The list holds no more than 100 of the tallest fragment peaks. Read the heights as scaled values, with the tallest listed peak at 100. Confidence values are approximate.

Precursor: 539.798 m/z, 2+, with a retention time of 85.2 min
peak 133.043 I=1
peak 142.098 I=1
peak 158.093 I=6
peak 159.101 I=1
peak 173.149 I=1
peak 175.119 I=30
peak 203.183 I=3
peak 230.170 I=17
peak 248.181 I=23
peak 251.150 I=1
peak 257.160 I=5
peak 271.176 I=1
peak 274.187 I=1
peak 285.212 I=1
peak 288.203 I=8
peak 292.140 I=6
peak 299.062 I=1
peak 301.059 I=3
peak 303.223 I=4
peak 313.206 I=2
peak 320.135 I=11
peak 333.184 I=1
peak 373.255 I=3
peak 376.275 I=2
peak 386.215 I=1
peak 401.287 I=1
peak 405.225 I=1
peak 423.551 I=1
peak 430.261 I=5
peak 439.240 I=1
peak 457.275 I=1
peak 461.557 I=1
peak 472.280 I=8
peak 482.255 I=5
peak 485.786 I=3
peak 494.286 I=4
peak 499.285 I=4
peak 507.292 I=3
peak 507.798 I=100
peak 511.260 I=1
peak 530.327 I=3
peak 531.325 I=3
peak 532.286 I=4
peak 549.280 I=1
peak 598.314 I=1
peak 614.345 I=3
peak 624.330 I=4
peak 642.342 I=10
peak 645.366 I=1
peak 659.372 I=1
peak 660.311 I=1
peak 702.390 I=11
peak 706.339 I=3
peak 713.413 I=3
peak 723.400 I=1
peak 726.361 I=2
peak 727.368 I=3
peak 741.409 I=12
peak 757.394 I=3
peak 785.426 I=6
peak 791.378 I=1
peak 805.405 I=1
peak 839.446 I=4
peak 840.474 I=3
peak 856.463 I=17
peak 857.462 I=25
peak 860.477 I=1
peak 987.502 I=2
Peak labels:
ion	m/z
y1-NH3	158.093
y1	175.119
cleaved tag	230.170
y2-NH3	257.160
y2	274.187
y3	373.255
y4-NH3	457.275
precursor-CH4SO 2+	507.798
y5	531.325
b5-CH4SO	642.342
y6	645.366
y7	702.390
b5	706.339
b6-CH4SO	741.409
b6	805.405
b7-CH4SO	840.474
Proposed sequence: (tmt)-M(ox)GNGTVVR (prob. 99%)
Modifications: a TMT 6/10/11-plex tag on the N-terminus and oxidation on M1 | Source protein: Galectin-4 (LGALS4, P56470) | Position in protein: 241-248 | Taxon: Homo sapiens | Measured neutral mass: 1077.581 Da

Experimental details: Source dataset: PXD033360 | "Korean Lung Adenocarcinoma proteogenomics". The origin of the sample is Homo sapiens. Sample conditions: material: lung tissue; clinical group: never-smoker lung adenocarcinoma without EGFR or ALK alteration; extract: tryptic peptides, high-pH reversed-phase fraction, global proteome; fraction: 18. Cleaved with trypsin. Fragmentation was carried out by HCD, with Q Exactive as the instrument.